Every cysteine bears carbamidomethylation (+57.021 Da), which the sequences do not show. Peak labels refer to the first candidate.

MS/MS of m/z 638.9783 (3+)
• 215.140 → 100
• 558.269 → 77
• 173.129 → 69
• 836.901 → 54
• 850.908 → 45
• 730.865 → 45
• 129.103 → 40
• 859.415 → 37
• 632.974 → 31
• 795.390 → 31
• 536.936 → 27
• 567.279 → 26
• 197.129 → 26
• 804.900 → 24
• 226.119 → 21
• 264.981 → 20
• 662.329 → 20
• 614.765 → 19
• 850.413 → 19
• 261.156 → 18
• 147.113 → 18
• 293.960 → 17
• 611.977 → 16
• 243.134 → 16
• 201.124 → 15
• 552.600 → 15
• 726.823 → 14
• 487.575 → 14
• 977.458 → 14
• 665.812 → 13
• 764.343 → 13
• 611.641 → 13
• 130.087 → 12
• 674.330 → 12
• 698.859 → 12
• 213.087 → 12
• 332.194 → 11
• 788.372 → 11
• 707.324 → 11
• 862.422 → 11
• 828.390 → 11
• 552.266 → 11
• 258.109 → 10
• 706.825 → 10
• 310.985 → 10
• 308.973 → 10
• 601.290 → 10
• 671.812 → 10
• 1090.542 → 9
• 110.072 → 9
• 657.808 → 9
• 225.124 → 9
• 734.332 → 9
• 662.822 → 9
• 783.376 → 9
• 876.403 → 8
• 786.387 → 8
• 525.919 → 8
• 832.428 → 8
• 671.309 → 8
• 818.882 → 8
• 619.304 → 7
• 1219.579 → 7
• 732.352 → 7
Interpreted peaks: 147.113 [y1 +K], 261.156 [y2 +N], 332.194 [y3 +A], 662.329 [y10²⁺], 730.865 [y11²⁺ +H], 788.372 [y12²⁺ +D], 525.919 [y12³⁺], 836.901 [y13²⁺ +P], 558.269 [y13³⁺], 243.134 [b2 +EL], 671.309 [b10²⁺], 129.103 [y1-H2O], 130.087 [y1-NH3], 698.859 [y11-CH4SO²⁺], 804.900 [y13-CH4SO²⁺], 828.390 [y13-NH3²⁺], 225.124 [b2-H2O], 726.823 [b11-H2O²⁺], 783.376 [b12-H2O²⁺], 818.882 [b13-H2O²⁺], 876.403 [b14-NH3²⁺], 215.140 [a2], 632.974 [p-H2O³⁺], 110.072 [Imm-H], 671.812 [b10²⁺+i]
Likeliest peptide: ELPDHYRPWM(ox)EIANK (99%)
Modifications: oxidation on M10
Precursor mass error: +1.9 ppm
Intensity explained: 47%
Precursor neutral mass: 1913.913 Da

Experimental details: Biological source: Homo sapiens. Proteolytic enzyme: trypsin. Ion dissociation was performed by HCD.